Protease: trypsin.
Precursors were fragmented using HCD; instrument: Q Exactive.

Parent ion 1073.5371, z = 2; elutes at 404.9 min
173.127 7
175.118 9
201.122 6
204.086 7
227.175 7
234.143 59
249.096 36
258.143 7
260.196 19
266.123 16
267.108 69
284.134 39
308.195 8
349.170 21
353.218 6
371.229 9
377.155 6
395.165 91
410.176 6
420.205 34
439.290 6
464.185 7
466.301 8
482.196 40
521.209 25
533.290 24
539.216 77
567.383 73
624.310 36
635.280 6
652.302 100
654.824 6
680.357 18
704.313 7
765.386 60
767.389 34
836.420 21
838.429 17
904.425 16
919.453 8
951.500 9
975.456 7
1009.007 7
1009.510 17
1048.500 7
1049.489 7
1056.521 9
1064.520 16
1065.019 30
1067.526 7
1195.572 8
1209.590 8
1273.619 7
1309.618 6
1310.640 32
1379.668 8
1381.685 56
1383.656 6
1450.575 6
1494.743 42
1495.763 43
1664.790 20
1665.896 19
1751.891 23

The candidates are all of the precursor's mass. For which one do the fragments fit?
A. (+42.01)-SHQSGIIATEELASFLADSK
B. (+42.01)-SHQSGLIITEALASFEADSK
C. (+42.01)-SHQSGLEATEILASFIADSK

The peptide is (+42.01)-SHQSGIIATEELASFLADSK (A).

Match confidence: almost certain, 99%
Labelled peaks: internal II (227.175), y2 (234.143), b2-H2O (249.096), internal SGI (258.143), internal HQ (266.123), b2 (267.108), y3 (349.170), internal SGII (371.229), b3-H2O (377.155), b3 (395.165), internal HQSG (410.176), y4 (420.205), b4-H2O (464.185), b4 (482.196), b5-H2O (521.209), y5 (533.290), b5 (539.216), a6 (624.310), b6-NH3 (635.280), b6 (652.302), b12^2 (654.824), y6 (680.357), b7 (765.386), y7 (767.389), b8 (836.420), y8 (838.429), b9-H2O (919.453), y9 (951.500), y19^2 (1009.007), b10-H2O (1048.500), b10-NH3 (1049.489), prec-H2O^2 (1064.520), prec-NH3^2 (1065.019), y11 (1209.590), y12 (1310.640), b13 (1379.668), y13 (1381.685), y14 (1494.743), y17 (1751.891)